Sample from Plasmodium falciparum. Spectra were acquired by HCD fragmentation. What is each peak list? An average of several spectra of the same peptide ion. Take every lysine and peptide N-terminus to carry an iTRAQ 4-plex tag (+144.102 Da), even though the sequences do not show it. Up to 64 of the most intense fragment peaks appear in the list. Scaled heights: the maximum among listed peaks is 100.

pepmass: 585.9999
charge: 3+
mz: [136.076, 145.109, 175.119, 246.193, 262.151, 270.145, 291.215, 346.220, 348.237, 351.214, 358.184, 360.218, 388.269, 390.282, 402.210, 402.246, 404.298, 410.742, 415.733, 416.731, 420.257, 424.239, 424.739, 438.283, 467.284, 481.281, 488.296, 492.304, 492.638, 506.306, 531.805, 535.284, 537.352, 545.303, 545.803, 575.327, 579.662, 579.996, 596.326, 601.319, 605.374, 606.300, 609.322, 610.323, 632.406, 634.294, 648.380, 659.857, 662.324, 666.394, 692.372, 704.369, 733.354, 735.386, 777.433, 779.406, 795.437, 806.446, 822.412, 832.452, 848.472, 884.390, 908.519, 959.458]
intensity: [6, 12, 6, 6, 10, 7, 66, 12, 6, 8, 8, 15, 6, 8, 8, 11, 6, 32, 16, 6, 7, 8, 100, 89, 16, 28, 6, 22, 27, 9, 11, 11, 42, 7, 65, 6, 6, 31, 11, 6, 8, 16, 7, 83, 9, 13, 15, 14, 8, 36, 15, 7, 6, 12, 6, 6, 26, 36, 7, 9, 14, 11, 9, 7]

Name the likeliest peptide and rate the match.
1. TNKSEIEEVFK (prob. 99%)

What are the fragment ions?
y1 at 291.215 | y2 at 438.283 | y3 at 537.352 | y4 at 666.394 | y5 at 795.437 | y6 at 908.519 | b4++ at 360.218 | b5 at 848.472 | b5++ at 424.739 | b6++ at 481.281 | b7++ at 545.803 | b8++ at 610.323 | b9++ at 659.857 | y4-H2O at 648.380 | y5-H2O at 777.433 | b4-H2O++ at 351.214 | b5-H2O++ at 415.733 | b8-H2O++ at 601.319 | precursor-H2O+++ at 579.996 | cleaved tag at 145.109

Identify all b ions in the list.
b4, b5, b6, b7, b8 and b9.